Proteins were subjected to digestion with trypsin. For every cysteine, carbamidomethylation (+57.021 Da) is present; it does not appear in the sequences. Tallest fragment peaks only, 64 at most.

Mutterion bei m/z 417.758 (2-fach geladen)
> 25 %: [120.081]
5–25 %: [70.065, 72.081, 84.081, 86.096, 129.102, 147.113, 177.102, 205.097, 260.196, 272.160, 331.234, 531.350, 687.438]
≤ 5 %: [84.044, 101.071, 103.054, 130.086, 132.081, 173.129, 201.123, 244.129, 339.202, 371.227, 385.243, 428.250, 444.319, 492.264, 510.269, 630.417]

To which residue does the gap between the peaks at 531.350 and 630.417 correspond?
The residue matching the gap of 99.067 is valine (V), residue mass 99.068.

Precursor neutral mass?
833.501 Da, i.e. (m/z − 1.00728) × 2.

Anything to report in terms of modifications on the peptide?
None to report.

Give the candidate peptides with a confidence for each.
FGVSLALK 0.99

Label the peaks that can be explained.
72.08 = imm(V), 84.08 = imm(K-17), 86.10 = imm(L/I), 120.08 = imm(F), 129.10 = y1-18, 130.09 = y1-17, 147.11 = y1, 173.13 = int(SL-28), 177.10 = a2, 201.12 = int(SL), 205.10 = b2, 244.13 = int(GVS), 260.20 = y2, 272.16 = int(SLA), 331.23 = y3, 371.23 = int(VSLA), 385.24 = int(SLAL), 444.32 = y4, 531.35 = y5, 630.42 = y6, 687.44 = y7

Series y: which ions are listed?
y1, y2, y3, y4, y5, y6 and y7.

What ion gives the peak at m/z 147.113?
You are looking at y1 at m/z 147.113, which corresponds to the last residue (K), charge 1+.

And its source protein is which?
Small ribosomal subunit protein uS4 (rpsD, P56011, Helicobacter pylori), residues 15 to 22.